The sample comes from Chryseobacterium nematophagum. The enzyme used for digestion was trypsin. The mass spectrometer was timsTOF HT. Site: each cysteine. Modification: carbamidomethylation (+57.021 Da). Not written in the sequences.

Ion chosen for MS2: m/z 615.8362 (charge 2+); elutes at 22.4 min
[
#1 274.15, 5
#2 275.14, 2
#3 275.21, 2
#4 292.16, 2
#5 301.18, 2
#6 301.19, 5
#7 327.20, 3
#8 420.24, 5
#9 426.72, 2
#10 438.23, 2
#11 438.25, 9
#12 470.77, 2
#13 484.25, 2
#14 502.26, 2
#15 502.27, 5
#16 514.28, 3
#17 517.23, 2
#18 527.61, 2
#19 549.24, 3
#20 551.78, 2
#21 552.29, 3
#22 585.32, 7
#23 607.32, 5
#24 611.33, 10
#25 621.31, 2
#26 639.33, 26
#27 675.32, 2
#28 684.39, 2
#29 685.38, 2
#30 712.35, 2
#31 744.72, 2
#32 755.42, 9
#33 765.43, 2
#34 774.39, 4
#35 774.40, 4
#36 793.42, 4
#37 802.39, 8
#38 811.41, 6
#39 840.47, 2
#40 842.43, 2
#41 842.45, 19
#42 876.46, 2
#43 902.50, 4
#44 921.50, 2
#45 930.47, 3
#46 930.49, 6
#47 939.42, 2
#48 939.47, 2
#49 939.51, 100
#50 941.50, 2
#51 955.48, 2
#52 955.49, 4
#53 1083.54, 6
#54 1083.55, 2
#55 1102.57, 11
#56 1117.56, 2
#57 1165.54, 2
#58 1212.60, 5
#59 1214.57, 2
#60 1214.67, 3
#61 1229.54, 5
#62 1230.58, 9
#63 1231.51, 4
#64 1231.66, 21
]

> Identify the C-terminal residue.
Lysine (K).

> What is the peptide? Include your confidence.
KYPSAVFHPGK 0.99

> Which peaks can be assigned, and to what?
301.19: y3 | 438.25: y4 | 585.32: y5 | 684.39: y6 | 755.42: y7 | 842.45: y8 | 939.51: y9 | 1102.57: y10 | 551.78: y10++ | 292.16: b2 | 793.42: b7 | 930.49: b8 | 514.28: b9++ | 420.24: y4-H2O | 921.50: y9-H2O | 274.15: b2-H2O | 765.43: a7 | 902.50: a8 | 607.32: p-NH3++ | 502.27: internal PSAVF | 639.33: internal PSAVFH